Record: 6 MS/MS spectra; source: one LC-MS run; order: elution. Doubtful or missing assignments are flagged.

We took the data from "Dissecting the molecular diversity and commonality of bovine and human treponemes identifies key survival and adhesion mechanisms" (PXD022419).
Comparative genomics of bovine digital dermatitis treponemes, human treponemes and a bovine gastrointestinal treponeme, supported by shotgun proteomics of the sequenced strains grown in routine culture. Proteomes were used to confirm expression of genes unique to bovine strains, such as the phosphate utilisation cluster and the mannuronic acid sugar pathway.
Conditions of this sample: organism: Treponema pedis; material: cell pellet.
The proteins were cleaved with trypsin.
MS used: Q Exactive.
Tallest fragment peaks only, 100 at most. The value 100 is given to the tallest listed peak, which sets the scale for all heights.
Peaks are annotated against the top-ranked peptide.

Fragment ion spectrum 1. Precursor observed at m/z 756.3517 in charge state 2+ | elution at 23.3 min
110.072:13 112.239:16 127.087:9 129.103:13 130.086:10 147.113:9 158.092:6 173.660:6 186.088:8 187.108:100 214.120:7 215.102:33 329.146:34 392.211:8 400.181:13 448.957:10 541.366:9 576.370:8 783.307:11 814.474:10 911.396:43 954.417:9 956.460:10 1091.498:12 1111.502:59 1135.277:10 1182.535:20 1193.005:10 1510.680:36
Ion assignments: none made
Top candidate: no confident match
Observed mass: 1510.689 Da

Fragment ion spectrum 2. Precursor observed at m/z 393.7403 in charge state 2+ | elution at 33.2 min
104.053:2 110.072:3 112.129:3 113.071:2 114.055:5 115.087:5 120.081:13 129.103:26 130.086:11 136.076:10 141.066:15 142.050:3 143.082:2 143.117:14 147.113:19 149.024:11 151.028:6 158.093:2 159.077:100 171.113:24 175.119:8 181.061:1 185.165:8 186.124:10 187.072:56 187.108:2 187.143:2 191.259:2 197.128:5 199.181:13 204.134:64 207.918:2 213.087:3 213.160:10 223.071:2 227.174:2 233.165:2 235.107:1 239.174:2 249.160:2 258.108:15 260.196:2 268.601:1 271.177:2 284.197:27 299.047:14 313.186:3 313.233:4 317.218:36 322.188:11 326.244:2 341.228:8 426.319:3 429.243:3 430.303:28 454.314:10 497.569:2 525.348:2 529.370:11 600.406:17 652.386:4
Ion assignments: 159.08 a2, 204.13 y2, 187.07 b2, 317.22 y3, 430.30 y4, 284.20 internal AVL, 129.10 y1-18, 171.11 internal AV, 147.11 y1, 600.41 y6, 258.11 b3, 143.12 internal AV-28, 199.18 internal LI-28, 130.09 y1-17, 529.37 y5, 213.16 internal VL, 186.12 y2-18, 185.17 internal VL-28, 115.09 internal AA-28, 187.11 y2-17, 143.08 internal AA, 326.24 internal VLI, 227.17 internal LI
Top candidate: DAAVLIGK (95%)
Monoisotopic mass: 785.4647 Da | Matched intensity: 74% | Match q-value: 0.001 | From protein: RNA-binding protein KhpB (khpB, S6A2C2) | Observed mass: 785.466 Da | Residues whose order the peaks leave open: D1-A2

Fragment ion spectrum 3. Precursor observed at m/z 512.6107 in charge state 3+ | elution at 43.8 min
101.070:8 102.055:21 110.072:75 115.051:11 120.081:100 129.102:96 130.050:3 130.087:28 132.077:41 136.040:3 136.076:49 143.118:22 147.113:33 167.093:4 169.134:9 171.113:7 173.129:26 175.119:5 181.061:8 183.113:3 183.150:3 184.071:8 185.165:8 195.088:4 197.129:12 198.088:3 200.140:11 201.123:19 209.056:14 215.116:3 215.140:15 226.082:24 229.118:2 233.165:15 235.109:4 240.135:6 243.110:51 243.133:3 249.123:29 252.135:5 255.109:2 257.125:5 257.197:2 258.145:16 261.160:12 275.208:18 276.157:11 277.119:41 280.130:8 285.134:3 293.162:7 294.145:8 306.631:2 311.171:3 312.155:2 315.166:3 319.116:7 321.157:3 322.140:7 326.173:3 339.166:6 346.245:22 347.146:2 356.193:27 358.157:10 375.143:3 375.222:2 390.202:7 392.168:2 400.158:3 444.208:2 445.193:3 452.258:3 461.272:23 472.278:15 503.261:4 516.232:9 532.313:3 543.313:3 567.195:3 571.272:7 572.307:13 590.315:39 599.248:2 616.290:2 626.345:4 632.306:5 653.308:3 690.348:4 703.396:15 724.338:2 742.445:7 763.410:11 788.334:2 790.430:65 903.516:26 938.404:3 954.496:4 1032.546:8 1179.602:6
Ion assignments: none made
Top candidate: no peptide assigned
Observed mass: 1534.810 Da
A peptide near this m/z would explain some peaks: NQIFEISLEDAKK/3 at m/z 512.28, with 147.11 y1, 243.11 b2, 275.21 y2, 346.25 y3, 356.19 b3, 461.27 y4, 503.26 b4, 590.32 y5, 632.31 b5, 703.40 y6, 790.43 y7, 903.52 y8

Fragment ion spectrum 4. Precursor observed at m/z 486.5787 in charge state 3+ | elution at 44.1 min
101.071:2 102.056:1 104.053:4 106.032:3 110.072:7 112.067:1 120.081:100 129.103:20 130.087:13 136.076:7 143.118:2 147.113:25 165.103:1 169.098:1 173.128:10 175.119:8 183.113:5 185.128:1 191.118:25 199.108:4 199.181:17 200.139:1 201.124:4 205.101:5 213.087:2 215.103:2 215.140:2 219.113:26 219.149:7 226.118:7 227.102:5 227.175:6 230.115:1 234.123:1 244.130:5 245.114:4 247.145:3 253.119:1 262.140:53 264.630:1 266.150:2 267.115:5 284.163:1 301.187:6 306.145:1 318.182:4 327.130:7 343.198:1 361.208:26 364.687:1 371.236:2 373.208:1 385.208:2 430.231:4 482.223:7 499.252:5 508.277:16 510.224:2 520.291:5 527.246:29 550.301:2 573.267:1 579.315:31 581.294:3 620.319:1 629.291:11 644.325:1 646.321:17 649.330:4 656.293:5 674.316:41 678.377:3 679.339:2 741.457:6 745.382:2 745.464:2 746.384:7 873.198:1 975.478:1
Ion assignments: none made
Top candidate: unidentified
Observed mass: 1456.714 Da

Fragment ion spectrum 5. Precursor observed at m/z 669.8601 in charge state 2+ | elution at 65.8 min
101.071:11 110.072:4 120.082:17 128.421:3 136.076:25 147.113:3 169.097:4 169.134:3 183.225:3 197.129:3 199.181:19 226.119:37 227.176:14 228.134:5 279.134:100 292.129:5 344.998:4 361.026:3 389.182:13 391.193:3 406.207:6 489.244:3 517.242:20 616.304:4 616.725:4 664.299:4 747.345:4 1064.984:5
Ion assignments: none made
Top candidate: none found
Observed mass: 1337.706 Da

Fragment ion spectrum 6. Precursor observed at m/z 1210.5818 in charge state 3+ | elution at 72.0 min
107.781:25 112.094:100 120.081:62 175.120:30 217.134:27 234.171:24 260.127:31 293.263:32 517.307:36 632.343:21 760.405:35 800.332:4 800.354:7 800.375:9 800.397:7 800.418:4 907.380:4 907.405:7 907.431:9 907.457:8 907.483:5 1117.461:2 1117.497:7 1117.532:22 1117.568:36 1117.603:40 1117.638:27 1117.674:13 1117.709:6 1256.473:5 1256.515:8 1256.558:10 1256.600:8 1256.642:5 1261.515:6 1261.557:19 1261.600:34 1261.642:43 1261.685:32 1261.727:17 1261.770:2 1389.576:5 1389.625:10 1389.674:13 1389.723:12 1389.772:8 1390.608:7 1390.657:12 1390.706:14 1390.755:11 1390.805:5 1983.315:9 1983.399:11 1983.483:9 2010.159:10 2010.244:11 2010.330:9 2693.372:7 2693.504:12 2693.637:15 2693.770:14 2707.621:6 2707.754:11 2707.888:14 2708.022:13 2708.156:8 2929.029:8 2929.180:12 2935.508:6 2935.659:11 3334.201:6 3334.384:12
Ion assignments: 120.08 immonium F, 1261.64 y11, 1117.60 y9, 517.31 y4, 760.41 y6, 260.13 b3, 175.12 y1, 632.34 y5, 1389.72 y13, 907.43 b9
Top candidate: ASTFVQMAAVFDNEEVGSGTAQGAGSPFLQDTIQR (90%)
Monoisotopic mass: 3628.7104 Da | Matched intensity: 28% | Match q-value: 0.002 | From protein: M18 family aminopeptidase (TPE_0818, S6A870) | Observed mass: 3628.724 Da | Residues whose order the peaks leave open: A1-T3, F4-A9, V10-Q22, G23-A24, G25-S26, P27-L29, T32-Q34